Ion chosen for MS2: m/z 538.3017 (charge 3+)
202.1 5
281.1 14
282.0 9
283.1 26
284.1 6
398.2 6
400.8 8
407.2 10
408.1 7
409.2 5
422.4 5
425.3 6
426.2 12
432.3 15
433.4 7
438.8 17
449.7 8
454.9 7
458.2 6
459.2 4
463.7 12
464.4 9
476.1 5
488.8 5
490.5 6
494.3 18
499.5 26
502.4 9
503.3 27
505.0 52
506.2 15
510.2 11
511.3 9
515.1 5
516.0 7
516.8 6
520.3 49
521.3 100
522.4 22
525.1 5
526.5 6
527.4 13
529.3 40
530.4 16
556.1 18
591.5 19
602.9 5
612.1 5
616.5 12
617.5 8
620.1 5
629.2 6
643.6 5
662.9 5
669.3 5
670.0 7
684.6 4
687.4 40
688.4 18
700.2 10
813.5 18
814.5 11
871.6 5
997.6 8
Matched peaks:
y4	432.3
y5	503.3
y6	616.5
y7	687.4
y8(2+)	400.8
y13(2+)	700.2
b7	813.5
b7(2+)	407.2
b8(2+)	463.7
b9	997.6
b9(2+)	499.5
b10(2+)	556.1
b11(2+)	591.5
b12(2+)	620.1
b7-18(2+)	398.2
y7+i	688.4
b7+i	814.5
Proposed peptides:
1. TLNQLNEIALAGVEK (0.99)
PTMs: none
Calculated monoisotopic mass: 1611.8832 Da
Precursor error: +0.1 ppm
Matched intensity: 30%
Observed mass: 1611.883 Da

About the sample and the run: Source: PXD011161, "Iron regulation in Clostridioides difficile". The analysed material came from Clostridioides difficile 050-P50-2011. Sample conditions: material: cells (cytoplasmic proteome); genotype: wild type; treatment: low iron; dose: 0.2 µM iron; time: exponential growth phase; medium: Clostridium difficile minimal medium (CDMM). Cleavage enzyme: trypsin. How were the spectra acquired? On LTQ Orbitrap Elite, using CID. Fragment m/z values are accurate only to about 0.5.